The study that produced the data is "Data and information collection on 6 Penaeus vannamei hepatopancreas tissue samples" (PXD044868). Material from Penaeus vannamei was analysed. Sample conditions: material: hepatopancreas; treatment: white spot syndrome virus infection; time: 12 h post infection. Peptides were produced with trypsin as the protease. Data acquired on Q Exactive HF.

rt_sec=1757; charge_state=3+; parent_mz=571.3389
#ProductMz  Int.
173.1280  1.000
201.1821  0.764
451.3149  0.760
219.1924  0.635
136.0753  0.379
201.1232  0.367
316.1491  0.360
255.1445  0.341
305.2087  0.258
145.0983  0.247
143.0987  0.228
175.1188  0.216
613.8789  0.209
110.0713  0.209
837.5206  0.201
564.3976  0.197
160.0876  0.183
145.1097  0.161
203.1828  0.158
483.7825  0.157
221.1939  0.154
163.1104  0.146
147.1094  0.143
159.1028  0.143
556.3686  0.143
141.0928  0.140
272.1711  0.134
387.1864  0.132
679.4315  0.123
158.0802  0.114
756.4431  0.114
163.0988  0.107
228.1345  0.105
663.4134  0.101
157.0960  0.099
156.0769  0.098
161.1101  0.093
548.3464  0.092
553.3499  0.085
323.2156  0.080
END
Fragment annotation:
  451.31 y1 +K[+304.2054]
  564.40 y2 +I
  679.43 y3 +D
  556.37 y4++ +K[+304.2054]
  613.88 y5++ +D
  663.41 y6++ +V
  756.44 y8++ +DA
  201.12 b2 +SL
  316.15 b3 +D
  387.19 b4 +A
  173.13 a2
  305.21 tag ion
Interpretation: SLDAVDK[+304.2054]DIK[+304.2054] (confidence 99%)
Formula: C61[13C]14H130N18[15N]2O24 | Calculated monoisotopic mass: 1710.9977 Da | Share of listed intensity explained: 40% | Backbone bonds with an ion: 8 of 9 | Source protein: Oligomycin sensitivity conferral protein (C7M84_001091, A0A3R7QVW0) | Residues the ladder does not order: S1-L2